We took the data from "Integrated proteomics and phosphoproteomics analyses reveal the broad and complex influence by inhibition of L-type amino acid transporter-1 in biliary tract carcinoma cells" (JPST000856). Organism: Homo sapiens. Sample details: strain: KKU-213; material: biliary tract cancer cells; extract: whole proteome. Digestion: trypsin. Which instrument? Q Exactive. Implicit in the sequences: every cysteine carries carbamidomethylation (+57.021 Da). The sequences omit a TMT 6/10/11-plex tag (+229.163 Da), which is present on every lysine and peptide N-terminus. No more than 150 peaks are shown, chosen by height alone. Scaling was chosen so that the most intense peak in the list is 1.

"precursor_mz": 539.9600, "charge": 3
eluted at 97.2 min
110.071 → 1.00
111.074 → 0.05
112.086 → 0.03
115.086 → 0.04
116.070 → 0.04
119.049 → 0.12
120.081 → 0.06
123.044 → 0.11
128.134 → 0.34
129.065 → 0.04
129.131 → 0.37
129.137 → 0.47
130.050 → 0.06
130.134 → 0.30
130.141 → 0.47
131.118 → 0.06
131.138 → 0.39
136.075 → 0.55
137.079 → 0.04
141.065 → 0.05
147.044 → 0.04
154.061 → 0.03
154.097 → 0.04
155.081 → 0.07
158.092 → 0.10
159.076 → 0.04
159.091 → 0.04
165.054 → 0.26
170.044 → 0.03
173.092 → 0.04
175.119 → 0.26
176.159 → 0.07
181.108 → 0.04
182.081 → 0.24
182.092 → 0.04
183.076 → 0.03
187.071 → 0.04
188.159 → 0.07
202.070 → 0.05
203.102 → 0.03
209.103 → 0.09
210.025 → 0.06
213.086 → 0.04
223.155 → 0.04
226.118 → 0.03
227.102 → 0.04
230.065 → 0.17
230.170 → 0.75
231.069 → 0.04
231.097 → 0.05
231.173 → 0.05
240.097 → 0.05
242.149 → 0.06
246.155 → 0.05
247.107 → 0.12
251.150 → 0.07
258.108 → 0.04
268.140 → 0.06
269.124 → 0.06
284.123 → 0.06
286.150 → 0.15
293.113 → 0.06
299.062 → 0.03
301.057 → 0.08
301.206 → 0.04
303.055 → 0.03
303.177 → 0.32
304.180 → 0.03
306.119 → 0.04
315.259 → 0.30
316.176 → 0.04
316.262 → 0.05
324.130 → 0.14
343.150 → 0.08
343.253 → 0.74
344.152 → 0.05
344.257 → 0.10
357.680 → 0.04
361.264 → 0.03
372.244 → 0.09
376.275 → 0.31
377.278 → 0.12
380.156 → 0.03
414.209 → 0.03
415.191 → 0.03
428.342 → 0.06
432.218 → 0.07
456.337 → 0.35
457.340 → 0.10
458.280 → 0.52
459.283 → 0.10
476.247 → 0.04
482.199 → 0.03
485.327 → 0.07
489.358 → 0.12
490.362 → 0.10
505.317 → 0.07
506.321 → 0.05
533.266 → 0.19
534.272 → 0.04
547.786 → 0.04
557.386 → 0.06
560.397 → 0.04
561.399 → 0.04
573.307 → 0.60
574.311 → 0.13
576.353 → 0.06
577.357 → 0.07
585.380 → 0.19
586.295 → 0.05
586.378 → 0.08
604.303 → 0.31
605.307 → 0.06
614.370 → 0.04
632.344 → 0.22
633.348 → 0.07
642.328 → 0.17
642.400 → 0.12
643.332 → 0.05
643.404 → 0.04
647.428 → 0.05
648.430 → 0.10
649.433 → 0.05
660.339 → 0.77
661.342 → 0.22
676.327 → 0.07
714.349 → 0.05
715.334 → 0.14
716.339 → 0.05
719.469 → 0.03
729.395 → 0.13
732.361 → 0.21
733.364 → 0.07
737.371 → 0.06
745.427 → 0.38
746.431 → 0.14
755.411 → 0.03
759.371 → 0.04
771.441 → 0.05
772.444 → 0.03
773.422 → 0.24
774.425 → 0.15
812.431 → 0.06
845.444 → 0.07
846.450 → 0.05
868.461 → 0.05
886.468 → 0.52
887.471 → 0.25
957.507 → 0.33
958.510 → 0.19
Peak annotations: y1 +R (175.12), y2 +Q (303.18), y3 +E (432.22), y4 +T (533.27), y5 +A (604.30), y6 +Q (732.36), y7 +L (845.44), b1 +L (343.25), b2 +N[Deamidated] (458.28), b3 +D (573.31), b4 +S (660.34), b5 +I (773.42), y1-NH3 (158.09), y2-NH3 (286.15), y3-H2O (414.21), y3-NH3 (415.19), y5-H2O (586.30), y6-H2O (714.35), y6-NH3 (715.33), y6-H2O++ (357.68), b4-H2O (642.33), b5-H2O (755.41), a1 (315.26), a4 (632.34), a5 (745.43), imm R-NH3 (112.09), cleaved tag (230.17), reporter ion (128.13), reporter ion (129.13), reporter ion (129.14), reporter ion (130.13), reporter ion (130.14), reporter ion (131.14), cleaved tag M+1 (231.17), y2 M+1 (304.18), a1 M+1 (316.26), b1 M+1 (344.26), b2 M+1 (459.28), y4 M+1 (534.27), b3 M+1 (574.31), y5 M+1 (605.31), a4 M+1 (633.35), b4-H2O M+1 (643.33), b4 M+1 (661.34), y6-NH3 M+1 (716.34), y6 M+1 (733.36), a5 M+1 (746.43), b5 M+1 (774.43), y7 M+1 (846.45)
Proposed peptide: LN[Deamidated]DSILQATEQR
Conf.: 0.99
Not ruled out: none close
Modified residues: deamidation on N2; Chemical formula: C65[13C]4H117N18[15N]O25; Calculated monoisotopic mass: 1616.8573 Da; Matched intensity: 52%; Backbone bonds with an ion: 11 of 11; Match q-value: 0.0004; Species: Homo sapiens